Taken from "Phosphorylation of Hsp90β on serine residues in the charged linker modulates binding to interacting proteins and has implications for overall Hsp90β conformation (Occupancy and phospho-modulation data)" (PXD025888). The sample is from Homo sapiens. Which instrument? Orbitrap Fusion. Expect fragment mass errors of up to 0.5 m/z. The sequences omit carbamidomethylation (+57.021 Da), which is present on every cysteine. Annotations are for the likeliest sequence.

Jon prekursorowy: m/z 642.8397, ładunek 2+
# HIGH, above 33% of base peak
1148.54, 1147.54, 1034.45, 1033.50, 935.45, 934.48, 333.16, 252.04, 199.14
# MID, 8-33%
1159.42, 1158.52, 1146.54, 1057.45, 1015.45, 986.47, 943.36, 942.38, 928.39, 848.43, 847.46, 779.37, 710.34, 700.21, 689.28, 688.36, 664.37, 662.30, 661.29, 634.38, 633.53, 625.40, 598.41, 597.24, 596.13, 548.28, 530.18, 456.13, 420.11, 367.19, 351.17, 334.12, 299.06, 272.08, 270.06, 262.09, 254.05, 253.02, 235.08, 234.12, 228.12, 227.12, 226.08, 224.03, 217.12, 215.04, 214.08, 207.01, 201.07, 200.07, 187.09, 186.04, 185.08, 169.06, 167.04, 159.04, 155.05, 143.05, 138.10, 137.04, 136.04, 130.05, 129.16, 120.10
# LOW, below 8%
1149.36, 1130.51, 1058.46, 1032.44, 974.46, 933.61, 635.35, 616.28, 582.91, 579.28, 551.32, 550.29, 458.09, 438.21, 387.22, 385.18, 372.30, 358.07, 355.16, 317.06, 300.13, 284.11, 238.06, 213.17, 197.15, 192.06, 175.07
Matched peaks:
- 185.08: y1 +R(+10)
- 272.08: y2 +S
- 385.18: y3 +L
- 548.28: y4 +Y
- 661.29: y5 +L
- 847.46: y6 +W
- 934.48: y7 +S
- 1033.50: y8 +V
- 1147.54: y9 +N
- 252.04: b2 +HN
- 351.17: b3 +V
- 438.21: b4 +S
- 167.04: y1-H2O
- 254.05: y2-H2O
- 367.19: y3-H2O
- 1130.51: y9-NH3
- 234.12: b2-H2O
- 235.08: b2-NH3
- 333.16: b3-H2O
- 420.11: b4-H2O
- 224.03: a2
- 136.04: Imm-Y
- 159.04: Imm-W
- 662.30: y5 M+1
- 848.43: y6 M+1
- 935.45: y7 M+1
- 1034.45: y8 M+1
- 1148.54: y9 M+1
Interpretation: HNVSWLYLSR(+10) (confident)
Mods: a heavy SILAC label on R10; Chemical formula: C53[13C]6H87N13[15N]4O15; Mass error: -0.1 ppm; Intensity explained: 52%; Bonds covered: 9 of 9; Protein: Serine/threonine-protein kinase RIO2 (RIOK2, Q9BVS4); Species: Homo sapiens; Precursor neutral mass: 1283.665 Da; Order not fixed by the main ion series: none